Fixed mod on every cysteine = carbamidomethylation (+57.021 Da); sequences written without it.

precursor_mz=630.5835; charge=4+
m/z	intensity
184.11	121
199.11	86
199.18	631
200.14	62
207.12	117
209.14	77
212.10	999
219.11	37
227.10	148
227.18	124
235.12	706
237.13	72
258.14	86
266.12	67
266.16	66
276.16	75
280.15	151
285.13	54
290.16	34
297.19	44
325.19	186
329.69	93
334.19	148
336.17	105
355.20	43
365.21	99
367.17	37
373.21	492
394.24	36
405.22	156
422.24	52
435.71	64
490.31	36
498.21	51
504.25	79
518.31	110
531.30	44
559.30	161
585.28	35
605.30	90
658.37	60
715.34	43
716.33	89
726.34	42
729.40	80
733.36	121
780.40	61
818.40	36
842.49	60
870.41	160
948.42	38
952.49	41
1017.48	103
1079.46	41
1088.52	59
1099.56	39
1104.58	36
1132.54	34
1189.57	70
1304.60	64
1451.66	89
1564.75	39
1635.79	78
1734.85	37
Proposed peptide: LLPNIPHVAIFDTAFHQTMPEK
Match confidence: 99%
Modified residues: none | Chemical formula: C117H179N29O31S | Theoretical neutral mass: 2518.3043 Da | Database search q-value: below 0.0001 | From protein: Acetate kinase (ackA, Q931P6) | Residues: 136-157 | Organism: Staphylococcus aureus | Stretches of unproven order: P3-H7, E21-K22
Identified fragments: y2 at 276.16, y3 at 373.21, y4 at 504.25, y5 at 605.30, y6 at 733.36, y7 at 870.41, y7^2 at 435.71, y8 at 1017.48, y9 at 1088.52, y10 at 1189.57, y11 at 1304.60, y12 at 1451.66, y12^2 at 726.34, y13 at 1564.75, y14 at 1635.79, y14^2 at 818.40, y15 at 1734.85, b2 at 227.18, y2-H2O at 258.14, y3-H2O at 355.20, y6-H2O at 715.34, y6-NH3 at 716.33, a2 at 199.18, int LPN at 325.19, int PHV at 334.19, int HQT at 367.17, int PHVA at 405.22, int PNIP at 422.24, int HQTM at 498.21, int PHVAI at 518.31, int PNIPH at 559.30, int PNIPHV at 658.37

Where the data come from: organism=Staphylococcus aureus. Recorded for this sample: strain: SA191REV (sequence type 239); material: cells; medium: LB. The proteins underwent trypsin digestion. MS instrument: Q Exactive HF.